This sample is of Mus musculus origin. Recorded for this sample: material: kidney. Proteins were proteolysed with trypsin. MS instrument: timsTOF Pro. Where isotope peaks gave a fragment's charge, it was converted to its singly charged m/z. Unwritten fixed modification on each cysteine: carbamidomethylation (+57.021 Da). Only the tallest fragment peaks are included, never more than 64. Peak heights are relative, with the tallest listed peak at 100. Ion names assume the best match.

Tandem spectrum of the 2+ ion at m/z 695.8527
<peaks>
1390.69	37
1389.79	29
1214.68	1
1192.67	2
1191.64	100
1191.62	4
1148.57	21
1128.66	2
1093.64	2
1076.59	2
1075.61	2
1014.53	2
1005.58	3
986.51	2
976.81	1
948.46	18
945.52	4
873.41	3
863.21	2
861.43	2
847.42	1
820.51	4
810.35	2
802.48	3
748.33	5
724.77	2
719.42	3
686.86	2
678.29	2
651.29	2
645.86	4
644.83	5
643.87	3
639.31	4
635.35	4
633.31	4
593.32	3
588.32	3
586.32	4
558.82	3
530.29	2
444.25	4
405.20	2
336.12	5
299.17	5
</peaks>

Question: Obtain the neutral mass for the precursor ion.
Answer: 1389.691 Da. Working: subtract the proton mass 1.00728 from the m/z, then multiply by 2.

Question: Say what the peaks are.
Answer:
405.20  y3 +EEK
633.31  y5 +DL
748.33  y6 +D
861.43  y7 +I
948.46  y8 +S
1148.57  y9 +K(+72.02)
639.31  y10^2+ +E
530.29  b4
873.41  b7 +IDD
986.51  b8 +L
1390.69  precursor

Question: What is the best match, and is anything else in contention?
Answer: LEK(+72.02)SIDDLEEK, probability 90%

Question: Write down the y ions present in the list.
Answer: y3, y5, y6, y7, y8, y9 and y10.

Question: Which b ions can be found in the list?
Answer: b4, b7 and b8.

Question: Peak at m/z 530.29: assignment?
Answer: m/z 530.29 is identified as b4, representing the first 4 residues (LEKS), charge 1+.

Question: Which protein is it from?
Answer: Isoform 2 of Tropomyosin alpha-1 chain (Tpm1, P58771-2), residues 249 to 259 (not unique: other genes encoding it, 2).